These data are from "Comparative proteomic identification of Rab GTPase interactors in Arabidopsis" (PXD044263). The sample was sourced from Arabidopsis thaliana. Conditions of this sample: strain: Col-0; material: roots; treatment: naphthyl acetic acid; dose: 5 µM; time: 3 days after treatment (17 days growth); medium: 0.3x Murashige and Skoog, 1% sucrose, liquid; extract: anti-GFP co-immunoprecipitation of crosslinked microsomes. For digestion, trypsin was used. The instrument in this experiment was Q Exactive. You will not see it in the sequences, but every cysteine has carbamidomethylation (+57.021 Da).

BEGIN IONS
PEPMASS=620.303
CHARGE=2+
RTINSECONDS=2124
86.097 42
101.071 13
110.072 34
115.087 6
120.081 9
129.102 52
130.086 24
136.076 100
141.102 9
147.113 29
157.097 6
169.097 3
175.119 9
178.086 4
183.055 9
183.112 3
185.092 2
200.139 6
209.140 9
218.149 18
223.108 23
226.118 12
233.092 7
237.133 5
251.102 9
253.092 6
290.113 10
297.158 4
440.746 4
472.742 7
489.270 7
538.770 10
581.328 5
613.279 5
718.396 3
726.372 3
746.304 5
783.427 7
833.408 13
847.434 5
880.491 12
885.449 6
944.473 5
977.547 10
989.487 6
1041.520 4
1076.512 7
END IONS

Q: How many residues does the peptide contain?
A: 11 residues in total.

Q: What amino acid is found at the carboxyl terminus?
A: Lysine (K).

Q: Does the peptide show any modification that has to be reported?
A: No, there is none to report.

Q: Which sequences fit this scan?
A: YSGVDHSYLAK [confident, 99%]

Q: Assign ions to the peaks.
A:
147.113 → y1
218.149 → y2
581.328 → y5
833.408 → y7
538.770 → y10 2+
251.102 → b2
746.304 → b7
129.102 → y1-H2O
130.086 → y1-NH3
200.139 → y2-H2O
233.092 → b2-H2O
290.113 → b3-H2O
223.108 → a2
157.097 → internal-GV
253.092 → internal-DH
86.097 → imm L/I
110.072 → imm H
136.076 → imm Y

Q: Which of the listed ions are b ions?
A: b2 and b7.

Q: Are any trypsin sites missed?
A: Zero.